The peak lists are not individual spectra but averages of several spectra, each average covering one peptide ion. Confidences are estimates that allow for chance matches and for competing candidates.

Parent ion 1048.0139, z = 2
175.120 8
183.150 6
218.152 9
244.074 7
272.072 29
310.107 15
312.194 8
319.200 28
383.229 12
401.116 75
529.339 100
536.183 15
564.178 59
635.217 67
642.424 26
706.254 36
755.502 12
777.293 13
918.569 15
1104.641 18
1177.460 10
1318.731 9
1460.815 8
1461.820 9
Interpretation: Q[-17.0265]C[+57.0215]EYAAADVWYLLPITAK
Estimated confidence: 0.99
Theoretical neutral mass: 2094.0132 Da
Explained intensity: 95%
Source protein: Ribonuclease D (rnd, P09155)
Protein positions: 148-165
Taxon: Escherichia coli
Identified fragments: 218.152: y2, 244.074: a2, 272.072: b2, 312.194: internal PIT, 319.200: y3, 383.229: internal PITA, 401.116: b3, 529.339: y5, 536.183: a4, 564.178: b4, 635.217: b5, 642.424: y6, 706.254: b6, 755.502: y7, 777.293: b7, 918.569: y8, 1104.641: y9, 1177.460: b10, 1318.731: y11, 1460.815: y13, 1461.820: y13 13C

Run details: The sample derives from Escherichia coli. Which fragmentation method? HCD.